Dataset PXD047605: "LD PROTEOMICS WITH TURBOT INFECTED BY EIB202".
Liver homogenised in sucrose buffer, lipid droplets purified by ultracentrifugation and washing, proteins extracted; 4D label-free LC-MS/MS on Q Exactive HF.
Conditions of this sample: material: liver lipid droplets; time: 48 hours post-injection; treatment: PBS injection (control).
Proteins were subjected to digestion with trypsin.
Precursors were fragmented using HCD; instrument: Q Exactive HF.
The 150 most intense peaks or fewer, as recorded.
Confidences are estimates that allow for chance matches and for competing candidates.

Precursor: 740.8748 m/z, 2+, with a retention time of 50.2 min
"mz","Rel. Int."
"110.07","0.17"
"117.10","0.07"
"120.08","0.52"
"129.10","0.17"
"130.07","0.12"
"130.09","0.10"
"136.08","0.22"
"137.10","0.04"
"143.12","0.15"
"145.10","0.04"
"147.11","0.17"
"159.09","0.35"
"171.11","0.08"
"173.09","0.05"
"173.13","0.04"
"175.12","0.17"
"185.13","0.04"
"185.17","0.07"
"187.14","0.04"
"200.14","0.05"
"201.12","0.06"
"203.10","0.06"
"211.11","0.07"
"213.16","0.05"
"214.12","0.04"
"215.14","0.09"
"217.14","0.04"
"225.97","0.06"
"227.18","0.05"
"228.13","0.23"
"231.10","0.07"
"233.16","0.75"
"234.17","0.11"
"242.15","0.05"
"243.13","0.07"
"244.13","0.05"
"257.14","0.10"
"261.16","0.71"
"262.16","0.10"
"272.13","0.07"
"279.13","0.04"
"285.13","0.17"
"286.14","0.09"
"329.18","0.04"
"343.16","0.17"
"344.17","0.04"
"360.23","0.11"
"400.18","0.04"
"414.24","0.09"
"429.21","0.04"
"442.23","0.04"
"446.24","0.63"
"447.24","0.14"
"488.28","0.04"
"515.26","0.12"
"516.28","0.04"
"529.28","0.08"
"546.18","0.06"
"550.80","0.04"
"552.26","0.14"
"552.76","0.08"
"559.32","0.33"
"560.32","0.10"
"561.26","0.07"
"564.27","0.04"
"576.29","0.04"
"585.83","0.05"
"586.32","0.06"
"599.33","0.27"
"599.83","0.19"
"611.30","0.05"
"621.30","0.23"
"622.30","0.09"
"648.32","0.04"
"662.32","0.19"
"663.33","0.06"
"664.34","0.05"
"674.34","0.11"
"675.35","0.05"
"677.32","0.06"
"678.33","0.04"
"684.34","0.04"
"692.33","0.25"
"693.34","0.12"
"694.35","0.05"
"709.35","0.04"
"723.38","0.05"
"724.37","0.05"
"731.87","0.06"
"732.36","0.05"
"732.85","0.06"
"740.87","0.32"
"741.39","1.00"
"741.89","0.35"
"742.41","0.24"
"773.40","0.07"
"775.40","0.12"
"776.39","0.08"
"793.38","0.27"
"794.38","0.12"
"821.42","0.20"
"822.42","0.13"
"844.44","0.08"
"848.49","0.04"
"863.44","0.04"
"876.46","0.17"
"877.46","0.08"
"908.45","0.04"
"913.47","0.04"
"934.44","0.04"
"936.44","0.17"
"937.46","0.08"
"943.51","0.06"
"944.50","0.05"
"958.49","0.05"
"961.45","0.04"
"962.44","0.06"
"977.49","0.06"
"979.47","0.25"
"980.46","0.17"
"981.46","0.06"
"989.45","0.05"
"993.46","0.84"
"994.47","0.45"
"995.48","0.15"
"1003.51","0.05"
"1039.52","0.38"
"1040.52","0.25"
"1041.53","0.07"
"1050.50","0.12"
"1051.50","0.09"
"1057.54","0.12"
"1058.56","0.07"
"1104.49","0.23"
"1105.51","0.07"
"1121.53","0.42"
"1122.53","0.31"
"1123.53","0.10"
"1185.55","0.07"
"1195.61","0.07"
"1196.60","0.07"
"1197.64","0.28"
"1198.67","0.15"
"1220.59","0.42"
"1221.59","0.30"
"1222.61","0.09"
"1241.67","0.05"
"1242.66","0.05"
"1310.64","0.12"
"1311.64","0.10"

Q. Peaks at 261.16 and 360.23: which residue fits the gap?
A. Peak-to-peak difference 99.07; matches valine (V), residue mass 99.07.

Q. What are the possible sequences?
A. FIVQGDFDIPSSR
Posterior probability: 99%

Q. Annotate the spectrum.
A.
993.46 → y9
233.16 → a2
261.16 → b2
446.24 → y4
120.08 → immonium F
994.47 → y9 isotope
1220.59 → y11
1121.53 → y10
559.32 → y5
1122.53 → y10 isotope
1221.59 → y11 isotope
228.13 → internal-VQ
1104.49 → y10-NH3
821.42 → y7
936.44 → y8
175.12 → y1
995.48 → y9 2nd isotope
552.26 → y10-H2O++
447.24 → y4 isotope
822.42 → y7 isotope
360.23 → b3
234.17 → a2 isotope
674.34 → y6
1123.53 → y10 2nd isotope
560.32 → y5 isotope
262.16 → b2 isotope
552.76 → y10-H2O++ isotope
185.17 → internal-IV-CO
272.13 → internal-PSS
561.26 → y10++
1105.51 → y10-NH3 isotope
731.87 → precursor-H2O++
675.35 → y6 isotope
200.14 → internal-VQ-CO
213.16 → internal-IV
732.36 → precursor-NH3++
429.21 → y4-NH3
400.18 → internal-VQGD

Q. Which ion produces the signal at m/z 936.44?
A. The peak at m/z 936.44 is assigned to y8, which represents the last 8 residues (DFDIPSSR), charge 1+.

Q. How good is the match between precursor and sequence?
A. -0.5 ppm, based on a calculated m/z of 740.8752.

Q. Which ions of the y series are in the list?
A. y1, y4, y5, y6, y7, y8, y9, y10 and y11.

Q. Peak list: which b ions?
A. b2 and b3.